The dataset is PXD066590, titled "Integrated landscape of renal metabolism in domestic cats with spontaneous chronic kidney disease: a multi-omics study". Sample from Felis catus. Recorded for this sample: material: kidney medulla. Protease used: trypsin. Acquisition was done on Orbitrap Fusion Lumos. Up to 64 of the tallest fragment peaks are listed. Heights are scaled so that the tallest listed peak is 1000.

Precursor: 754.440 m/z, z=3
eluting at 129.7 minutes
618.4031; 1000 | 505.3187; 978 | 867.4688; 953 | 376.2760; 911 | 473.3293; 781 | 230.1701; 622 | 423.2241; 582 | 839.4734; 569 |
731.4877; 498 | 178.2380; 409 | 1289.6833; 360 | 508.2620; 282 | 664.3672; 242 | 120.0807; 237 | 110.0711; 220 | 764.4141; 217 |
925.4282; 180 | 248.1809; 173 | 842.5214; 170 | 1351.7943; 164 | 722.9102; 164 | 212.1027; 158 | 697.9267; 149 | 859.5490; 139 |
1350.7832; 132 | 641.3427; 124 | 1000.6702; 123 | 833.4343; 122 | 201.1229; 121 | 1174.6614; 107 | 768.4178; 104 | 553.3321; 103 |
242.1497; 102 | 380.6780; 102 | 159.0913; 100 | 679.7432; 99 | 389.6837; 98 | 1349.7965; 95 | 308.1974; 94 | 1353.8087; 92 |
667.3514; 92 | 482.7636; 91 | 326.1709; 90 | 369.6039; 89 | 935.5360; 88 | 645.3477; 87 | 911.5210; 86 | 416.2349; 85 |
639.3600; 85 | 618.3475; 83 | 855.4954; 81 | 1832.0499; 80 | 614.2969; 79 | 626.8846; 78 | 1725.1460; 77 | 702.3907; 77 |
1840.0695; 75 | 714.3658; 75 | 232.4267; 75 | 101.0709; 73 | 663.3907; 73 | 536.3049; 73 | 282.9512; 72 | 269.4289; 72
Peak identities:
376.2760,y1 +K[+229.1629]
505.3187,y2 +E
618.4031,y3 +L
731.4877,y4 +L
859.5490,y5 +Q
697.9267,y10^2
667.3514,b7
867.4688,b9 +SL
482.7636,b10^2 +P
1174.6614,b12 +PL
1289.6833,b13 +D
645.3477,b13^2
842.5214,y5-NH3
201.1229,a2
639.3600,a7
839.4734,a9
242.1497,int. LQ
308.1974,int. LPP
326.1709,int. PLD
423.2241,int. PPLD
536.3049,int. PPLDL
664.3672,int. PPLDLQ
101.0709,imm. Q
230.1701,tag ion
Shortlist: {"VEGRPGASLPPLDLQLLEK[+229.1629]": "confident, 99%"}
Modified residues: a TMT 6/10/11-plex tag on K19
Molecular formula: C99[13C]4H174N25[15N]O30
Share of listed intensity explained: 59%
Bond coverage: 10 of 18
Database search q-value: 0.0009
Protein match: pyruvate carboxylase (PC, A0ABI8ASF2)
Stretches of unproven order: V1-A7, S8-L9, P11-L12